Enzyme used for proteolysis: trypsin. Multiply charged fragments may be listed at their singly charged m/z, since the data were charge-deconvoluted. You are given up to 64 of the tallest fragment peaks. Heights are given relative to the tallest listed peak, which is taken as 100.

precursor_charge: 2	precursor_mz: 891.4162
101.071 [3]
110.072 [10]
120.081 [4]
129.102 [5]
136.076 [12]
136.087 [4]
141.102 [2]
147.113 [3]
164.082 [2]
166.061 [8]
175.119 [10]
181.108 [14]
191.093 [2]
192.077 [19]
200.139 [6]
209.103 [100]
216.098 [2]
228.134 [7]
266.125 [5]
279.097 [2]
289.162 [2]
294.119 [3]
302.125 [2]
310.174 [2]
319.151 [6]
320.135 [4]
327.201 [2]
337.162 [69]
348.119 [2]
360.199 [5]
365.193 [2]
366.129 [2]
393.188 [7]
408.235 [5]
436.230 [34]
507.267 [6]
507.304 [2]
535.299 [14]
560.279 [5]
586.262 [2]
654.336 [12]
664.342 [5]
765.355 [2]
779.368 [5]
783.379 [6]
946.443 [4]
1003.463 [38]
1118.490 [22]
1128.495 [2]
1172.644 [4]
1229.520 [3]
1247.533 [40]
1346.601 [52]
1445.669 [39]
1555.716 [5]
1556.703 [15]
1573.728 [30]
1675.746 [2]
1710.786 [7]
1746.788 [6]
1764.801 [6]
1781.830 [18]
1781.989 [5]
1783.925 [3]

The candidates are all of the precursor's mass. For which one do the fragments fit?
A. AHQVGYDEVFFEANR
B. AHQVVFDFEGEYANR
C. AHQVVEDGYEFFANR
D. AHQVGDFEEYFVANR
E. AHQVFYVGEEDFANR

AHQVVEDGYEFFANR, labeled C.

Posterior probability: 0.99
Explained peaks: y1 +R at 175.119; y2 +N at 289.162; y3 +A at 360.199; y4 +F at 507.267; y5 +F at 654.336; y6 +E at 783.379; y7 +Y at 946.443; y8 +G at 1003.463; y9 +D at 1118.490; y10 +E at 1247.533; y11 +V at 1346.601; y12 +V at 1445.669; y13 +Q at 1573.728; y14 +H at 1710.786; b2 +AH at 209.103; b3 +Q at 337.162; b4 +V at 436.230; b5 +V at 535.299; b6 +E at 664.342; b7 +D at 779.368; b10 +GYE at 1128.495; y10-H2O at 1229.520; y13-H2O at 1555.716; y13-NH3 at 1556.703; b2-H2O at 191.093; b3-H2O at 319.151; b3-NH3 at 320.135; a2 at 181.108; a4 at 408.235; a5 at 507.304; parent at 1781.830; internal QV-CO at 200.139; internal QV at 228.134; internal HQ at 266.125; internal QVV at 327.201; internal HQV at 365.193; Q immonium at 101.071; H immonium at 110.072; F immonium at 120.081; Y immonium at 136.076